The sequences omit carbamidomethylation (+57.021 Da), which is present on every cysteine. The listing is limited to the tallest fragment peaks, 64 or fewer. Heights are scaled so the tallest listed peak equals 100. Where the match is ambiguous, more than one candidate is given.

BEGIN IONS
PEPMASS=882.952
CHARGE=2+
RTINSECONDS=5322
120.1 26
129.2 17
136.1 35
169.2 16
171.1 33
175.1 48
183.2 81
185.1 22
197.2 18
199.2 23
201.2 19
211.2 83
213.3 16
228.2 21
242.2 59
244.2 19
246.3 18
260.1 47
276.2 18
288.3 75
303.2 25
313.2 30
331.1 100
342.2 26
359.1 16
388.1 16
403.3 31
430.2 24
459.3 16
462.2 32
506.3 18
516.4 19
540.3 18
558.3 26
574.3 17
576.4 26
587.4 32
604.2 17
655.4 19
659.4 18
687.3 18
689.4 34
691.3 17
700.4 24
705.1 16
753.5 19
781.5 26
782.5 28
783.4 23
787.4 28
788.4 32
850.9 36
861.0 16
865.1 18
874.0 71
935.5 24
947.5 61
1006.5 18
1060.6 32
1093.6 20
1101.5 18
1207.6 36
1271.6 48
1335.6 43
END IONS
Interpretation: STAAVGAM[+15.9949]LCSLALDLR
Confidence: very strong
Modifications: oxidation on M8
Explained intensity: 48%
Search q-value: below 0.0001
Measured neutral mass: 1763.889 Da
Peak annotations: 175.1 (y1), 288.3 (y2), 403.3 (y3), 516.4 (y4), 587.4 (y5), 700.4 (y6), 787.4 (y7), 947.5 (y8), 1060.6 (y9), 1207.6 (y10), 604.2 (y10^2), 1335.6 (y12), 753.5 (y14^2), 260.1 (b3), 331.1 (b4), 430.2 (b5), 558.3 (b7), 171.1 (b2-18), 242.2 (b3-18), 313.2 (b4-18), 540.3 (b7-18), 687.3 (b8-18), 303.2 (a4), 459.3 (a6), 874.0 (precursor-18^2)

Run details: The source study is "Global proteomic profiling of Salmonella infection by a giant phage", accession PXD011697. Conditions of this sample: organism: Salmonella enterica serovar Typhimurium; material: cells; medium: M9CA medium with glucose. Digestion protease: trypsin. What were the spectra measured on? Orbitrap Fusion Lumos. MS2 resolution: low (0.5 m/z tolerance).